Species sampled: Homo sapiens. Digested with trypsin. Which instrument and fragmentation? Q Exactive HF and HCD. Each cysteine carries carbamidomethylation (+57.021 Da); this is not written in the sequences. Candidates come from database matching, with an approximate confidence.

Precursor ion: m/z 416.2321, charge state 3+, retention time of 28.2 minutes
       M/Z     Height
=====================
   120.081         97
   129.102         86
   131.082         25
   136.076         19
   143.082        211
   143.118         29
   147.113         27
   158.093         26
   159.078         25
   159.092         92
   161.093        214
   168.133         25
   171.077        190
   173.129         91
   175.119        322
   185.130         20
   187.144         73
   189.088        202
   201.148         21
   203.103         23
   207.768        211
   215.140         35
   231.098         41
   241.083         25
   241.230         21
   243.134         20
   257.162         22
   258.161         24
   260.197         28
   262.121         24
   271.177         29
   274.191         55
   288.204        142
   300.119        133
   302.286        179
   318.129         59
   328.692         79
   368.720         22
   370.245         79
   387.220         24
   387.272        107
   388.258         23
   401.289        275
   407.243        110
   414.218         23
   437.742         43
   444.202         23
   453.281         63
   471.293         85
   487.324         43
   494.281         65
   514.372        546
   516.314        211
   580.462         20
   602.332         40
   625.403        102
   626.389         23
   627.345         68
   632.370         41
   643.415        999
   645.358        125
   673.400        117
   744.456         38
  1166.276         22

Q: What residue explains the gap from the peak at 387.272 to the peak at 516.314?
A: The gap equals 129.042 and corresponds to glutamate (E), which has a residue mass of 129.043.

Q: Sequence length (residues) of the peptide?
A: Length: 10 residues.

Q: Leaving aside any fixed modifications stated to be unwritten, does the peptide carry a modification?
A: The answer is no.

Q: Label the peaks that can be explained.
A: 175.119: y1; 274.191: y2; 387.272: y3; 516.314: y4; 645.358: y5; 257.162: b2; 370.245: b3; 471.293: b4; 602.332: b5; 158.093: y1-NH3; 627.345: y5-H2O; 120.081: b2-H2O 2+; 453.281: b4-H2O

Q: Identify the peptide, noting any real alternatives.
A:
* KQITMEELVR 0.99